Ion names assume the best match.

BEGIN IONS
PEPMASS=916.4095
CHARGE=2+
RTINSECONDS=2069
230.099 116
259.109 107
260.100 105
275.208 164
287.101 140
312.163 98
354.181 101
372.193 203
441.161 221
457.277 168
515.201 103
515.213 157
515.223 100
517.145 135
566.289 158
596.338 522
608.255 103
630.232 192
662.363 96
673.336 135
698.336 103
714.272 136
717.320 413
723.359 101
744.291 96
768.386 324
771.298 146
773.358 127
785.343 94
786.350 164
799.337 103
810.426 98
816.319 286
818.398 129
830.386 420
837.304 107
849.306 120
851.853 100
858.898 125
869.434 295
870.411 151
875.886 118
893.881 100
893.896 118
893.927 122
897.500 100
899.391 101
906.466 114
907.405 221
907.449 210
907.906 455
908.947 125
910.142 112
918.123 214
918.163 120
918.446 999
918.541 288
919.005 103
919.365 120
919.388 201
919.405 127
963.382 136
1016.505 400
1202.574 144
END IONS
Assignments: y5 (596.338), precursor-NH3 2+ (907.906), y14 2+ (830.386), y9 (1016.505), y7 (768.386), y8 (869.434), b7 (816.319), precursor-H2O 2+ (907.405), b6 (630.232), y2 (275.208), b5 (515.213), y10 (1202.574), b3 (287.101), b8 (963.382), y13 2+ (773.358), a3 (259.109)
Call: GDNIDDWFTGDGYTKK - confident
Mods: none | Mass error: -0.9 ppm | Share of listed intensity explained: 36% | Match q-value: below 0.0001 | Observed mass: 1830.804 Da

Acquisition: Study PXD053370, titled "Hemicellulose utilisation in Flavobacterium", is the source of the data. The sample originates from Flavobacterium sp. F52. Experimental condition: strain: DSM2064 (UW101); material: whole cells; medium: minimal A medium with glucose. For digestion, trypsin was used. Instrument used: Orbitrap Fusion.